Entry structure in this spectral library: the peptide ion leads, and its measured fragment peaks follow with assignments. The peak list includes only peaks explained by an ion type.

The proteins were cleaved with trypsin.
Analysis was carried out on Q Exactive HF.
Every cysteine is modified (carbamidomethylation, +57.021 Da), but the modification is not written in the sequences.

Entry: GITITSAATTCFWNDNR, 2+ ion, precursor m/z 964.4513
143.118 214 a(2)
187.144 167 internal IT-CO
215.139 153 internal IT
254.150 311 b(3)-H2O
272.161 599 b(3)
289.162 554 y(2)
518.232 184 y(4)
704.310 228 y(5)
1011.404 170 y(7)
1112.454 303 y(8)
1213.503 671 y(9)
1284.531 999 y(10)
1355.573 556 y(11)
1442.611 881 y(12)
1543.635 869 y(13)
Certainty: 99%